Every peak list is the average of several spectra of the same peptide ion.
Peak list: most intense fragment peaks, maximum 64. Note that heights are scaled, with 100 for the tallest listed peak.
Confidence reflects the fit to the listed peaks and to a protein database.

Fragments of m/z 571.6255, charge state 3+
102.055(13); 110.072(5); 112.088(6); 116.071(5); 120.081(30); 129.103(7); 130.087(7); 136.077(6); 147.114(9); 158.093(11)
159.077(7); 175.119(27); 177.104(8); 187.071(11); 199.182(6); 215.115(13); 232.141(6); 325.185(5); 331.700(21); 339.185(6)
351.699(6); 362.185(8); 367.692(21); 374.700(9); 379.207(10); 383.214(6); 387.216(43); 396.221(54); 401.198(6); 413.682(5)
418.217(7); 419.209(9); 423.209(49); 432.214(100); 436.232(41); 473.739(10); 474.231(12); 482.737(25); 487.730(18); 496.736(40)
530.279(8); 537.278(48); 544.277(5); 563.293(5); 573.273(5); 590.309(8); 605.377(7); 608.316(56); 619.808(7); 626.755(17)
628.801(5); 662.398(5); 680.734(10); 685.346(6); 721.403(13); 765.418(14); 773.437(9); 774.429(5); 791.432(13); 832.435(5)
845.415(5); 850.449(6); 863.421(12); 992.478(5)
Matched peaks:
175.12: y1
232.14: y2
379.21: y3
436.23: y4
537.28: y5
608.32: y6
721.40: y7
850.45: y8
773.44: y15++
863.42: b8
992.48: b9
158.09: y1-NH3
215.12: y2-NH3
362.19: y3-NH3
418.22: y4-H2O
419.21: y4-NH3
590.31: y6-H2O
832.44: y8-H2O
474.23: y9-H2O++
845.42: b8-H2O
102.06: imm E
112.09: imm R-NH3
120.08: imm F
Possible sequences:
* EGILLIADEIATGFGR plus a potassium ion in place of a proton (+37.956 Da), site not determined	99%

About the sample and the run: Sample origin: Escherichia coli. The method of fragmentation was HCD.